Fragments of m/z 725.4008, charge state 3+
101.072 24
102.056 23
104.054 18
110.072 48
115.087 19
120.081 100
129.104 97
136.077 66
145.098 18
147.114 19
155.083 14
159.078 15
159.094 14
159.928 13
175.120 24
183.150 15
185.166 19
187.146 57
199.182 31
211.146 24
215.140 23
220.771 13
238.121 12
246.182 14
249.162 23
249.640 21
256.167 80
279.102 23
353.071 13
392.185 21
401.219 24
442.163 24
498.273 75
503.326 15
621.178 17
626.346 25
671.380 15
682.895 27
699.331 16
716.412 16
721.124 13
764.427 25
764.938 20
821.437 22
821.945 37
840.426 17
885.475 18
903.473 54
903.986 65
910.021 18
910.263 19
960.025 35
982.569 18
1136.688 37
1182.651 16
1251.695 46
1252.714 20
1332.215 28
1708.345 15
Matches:
#1 AALLYDYLDGSTLFKGTVVK 0.99
Theoretical neutral mass: 2173.1671 Da | Mass error: +6.2 ppm | Matched intensity: 46% | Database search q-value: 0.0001 | Protein: Phosphoserine aminotransferase (serC, A0A8S0XUR1) | Position in protein: 268-287 | Protein's organism: Acididesulfobacillus acetoxydans | Neutral mass: 2173.181 Da
Fragment ions:
ion	m/z
a(2)+	115.087
immonium F	120.081
y(1)-H2O+	129.104
immonium Y	136.077
y(1)+	147.114
y(4)-NH3++	215.140
y(2)+	246.182
b(3)+	256.167
internal-LYD	392.185
internal-YDY	442.163
y(5)+	503.326
y(12)++	626.346
y(13)++	682.895
y(14)++	764.427
y(15)++	821.945
y(16)++	903.473
y(17)++	960.025
y(11)+	1136.688
y(12)+	1251.695

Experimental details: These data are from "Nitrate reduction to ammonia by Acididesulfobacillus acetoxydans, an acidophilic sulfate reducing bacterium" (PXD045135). The sample material stems from Acididesulfobacillus acetoxydans. The sample: strain: DSM 29876; material: cells; medium: anoxic basal medium with glycerol and yeast extract; time: mid-exponential phase; treatment: sulfate as electron acceptor (20 mM sulfate). The protease here was trypsin. Peptides were fragmented with HCD and the spectra were recorded on Orbitrap Exploris 480.